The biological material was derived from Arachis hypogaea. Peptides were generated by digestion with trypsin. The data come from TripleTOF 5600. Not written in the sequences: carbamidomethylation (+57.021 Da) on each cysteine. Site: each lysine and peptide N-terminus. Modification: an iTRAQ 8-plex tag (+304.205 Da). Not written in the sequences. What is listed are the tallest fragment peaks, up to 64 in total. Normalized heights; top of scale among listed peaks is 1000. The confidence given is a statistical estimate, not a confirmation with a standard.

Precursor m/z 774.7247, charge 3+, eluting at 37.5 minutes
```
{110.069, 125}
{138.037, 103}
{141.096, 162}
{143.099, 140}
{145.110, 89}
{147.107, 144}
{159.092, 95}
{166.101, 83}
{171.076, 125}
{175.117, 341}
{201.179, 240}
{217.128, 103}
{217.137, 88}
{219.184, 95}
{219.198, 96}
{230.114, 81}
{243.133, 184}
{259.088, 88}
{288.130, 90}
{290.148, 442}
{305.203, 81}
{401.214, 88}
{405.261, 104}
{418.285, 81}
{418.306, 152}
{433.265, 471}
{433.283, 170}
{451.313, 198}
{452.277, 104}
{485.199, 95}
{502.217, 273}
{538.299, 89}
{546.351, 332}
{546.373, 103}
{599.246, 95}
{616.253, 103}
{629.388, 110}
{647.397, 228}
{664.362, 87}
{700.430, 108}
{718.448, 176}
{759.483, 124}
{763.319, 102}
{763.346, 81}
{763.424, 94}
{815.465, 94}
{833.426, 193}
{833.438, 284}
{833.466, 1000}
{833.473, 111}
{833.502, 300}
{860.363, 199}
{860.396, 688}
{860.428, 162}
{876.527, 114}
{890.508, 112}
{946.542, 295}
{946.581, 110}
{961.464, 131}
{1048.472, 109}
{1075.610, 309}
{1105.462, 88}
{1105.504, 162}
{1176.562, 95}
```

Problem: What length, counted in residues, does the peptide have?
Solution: 19 residues.

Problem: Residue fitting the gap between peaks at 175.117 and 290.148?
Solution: The difference is 115.031, which corresponds to aspartate (D), residue mass 115.027.

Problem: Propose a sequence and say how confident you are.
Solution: QLTADLEAAGSTPFNPDDR, 0.99

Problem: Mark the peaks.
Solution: 175.117 y1 | 290.148 y2 | 502.217 y4 | 763.346 y6 | 860.396 y7 | 1048.472 y9 | 1105.504 y10 | 433.265 b1 | 546.351 b2 | 647.397 b3 | 718.448 b4 | 833.466 b5 | 946.542 b6 | 1075.610 b7 | 485.199 y4-NH3 | 599.246 y5-NH3 | 629.388 b3-H2O | 700.430 b4-H2O | 815.465 b5-H2O | 243.133 int. LE

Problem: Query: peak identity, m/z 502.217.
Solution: m/z 502.217 is labelled y4, which refers to the last 4 residues (PDDR), charge 1+.